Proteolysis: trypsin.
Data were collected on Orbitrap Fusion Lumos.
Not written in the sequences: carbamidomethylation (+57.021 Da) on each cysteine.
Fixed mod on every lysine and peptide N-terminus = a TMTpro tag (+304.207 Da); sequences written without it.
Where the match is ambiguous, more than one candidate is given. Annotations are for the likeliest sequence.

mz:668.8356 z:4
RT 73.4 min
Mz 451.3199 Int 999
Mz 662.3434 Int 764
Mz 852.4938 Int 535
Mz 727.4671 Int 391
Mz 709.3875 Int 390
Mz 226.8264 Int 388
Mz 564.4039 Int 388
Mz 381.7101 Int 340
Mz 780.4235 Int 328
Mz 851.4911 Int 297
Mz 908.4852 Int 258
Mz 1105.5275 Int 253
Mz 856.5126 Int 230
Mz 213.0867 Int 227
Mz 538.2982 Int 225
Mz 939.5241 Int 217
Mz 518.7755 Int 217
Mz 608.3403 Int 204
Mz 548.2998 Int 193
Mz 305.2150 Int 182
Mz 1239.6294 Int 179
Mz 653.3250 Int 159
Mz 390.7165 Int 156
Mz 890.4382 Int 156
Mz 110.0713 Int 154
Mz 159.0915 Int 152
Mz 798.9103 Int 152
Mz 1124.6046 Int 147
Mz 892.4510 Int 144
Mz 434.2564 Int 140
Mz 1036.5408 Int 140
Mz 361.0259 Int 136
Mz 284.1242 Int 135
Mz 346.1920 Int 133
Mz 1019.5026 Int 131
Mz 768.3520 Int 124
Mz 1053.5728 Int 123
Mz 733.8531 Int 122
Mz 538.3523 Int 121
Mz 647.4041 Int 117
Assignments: 538.2982 (y(4)) | 653.3250 (y(5)) | 768.3520 (y(6)) | 1105.5275 (y(9)) | 798.9103 (y(13)^2) | 434.2564 (b(1)) | 548.2998 (b(2)) | 662.3434 (b(3)) | 890.4382 (b(5)) | 733.8531 (y(12)-17^2) | 110.0713 (immonium H) | 159.0915 (immonium W) | 305.2150 (intact tag)
Ranked matches:
1. ENNPMWIQLHSHLDDSLYR, probability 99%
Mods: only the fixed ones
Elemental formula: C112[13C]7H179N31[15N]2O35S
Monoisotopic mass: 2671.3138 Da
Explained intensity: 28%
Cleavages seen: 9 of 18
Observed mass: 2671.313 Da
Residues whose order the peaks leave open: P4-M5, I7-H10, S11-L13, S16-R19